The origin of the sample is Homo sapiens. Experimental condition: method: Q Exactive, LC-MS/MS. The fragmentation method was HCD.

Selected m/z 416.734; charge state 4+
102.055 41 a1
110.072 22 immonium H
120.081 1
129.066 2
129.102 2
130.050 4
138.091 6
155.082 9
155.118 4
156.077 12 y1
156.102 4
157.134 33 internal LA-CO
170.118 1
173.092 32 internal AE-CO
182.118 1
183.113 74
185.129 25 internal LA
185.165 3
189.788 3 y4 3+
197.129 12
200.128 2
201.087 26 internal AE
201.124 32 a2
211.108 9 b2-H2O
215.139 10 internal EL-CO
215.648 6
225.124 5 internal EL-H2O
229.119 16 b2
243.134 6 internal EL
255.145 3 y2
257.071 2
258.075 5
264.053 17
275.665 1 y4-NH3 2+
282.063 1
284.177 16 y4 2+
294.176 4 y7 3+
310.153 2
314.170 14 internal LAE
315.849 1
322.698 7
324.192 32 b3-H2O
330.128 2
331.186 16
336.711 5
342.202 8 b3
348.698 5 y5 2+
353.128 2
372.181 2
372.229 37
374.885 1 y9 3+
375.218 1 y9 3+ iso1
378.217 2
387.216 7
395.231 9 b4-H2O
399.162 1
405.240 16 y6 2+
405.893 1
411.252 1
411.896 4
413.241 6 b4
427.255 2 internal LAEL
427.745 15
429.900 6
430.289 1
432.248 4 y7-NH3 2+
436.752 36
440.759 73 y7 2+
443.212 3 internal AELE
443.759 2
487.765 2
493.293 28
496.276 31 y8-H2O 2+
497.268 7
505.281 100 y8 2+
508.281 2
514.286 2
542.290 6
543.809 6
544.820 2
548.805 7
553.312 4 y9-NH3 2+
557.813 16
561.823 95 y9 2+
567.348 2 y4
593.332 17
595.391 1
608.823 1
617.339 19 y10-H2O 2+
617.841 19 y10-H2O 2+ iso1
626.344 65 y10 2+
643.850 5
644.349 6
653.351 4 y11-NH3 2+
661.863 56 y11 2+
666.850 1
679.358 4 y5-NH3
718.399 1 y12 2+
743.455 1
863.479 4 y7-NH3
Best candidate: EVLAELEALERRVH
Match probability: 99%
Modified residues: none
Share of listed intensity explained: 68%
Taxon: Homo sapiens
Order not shown by the fragments: E1-V2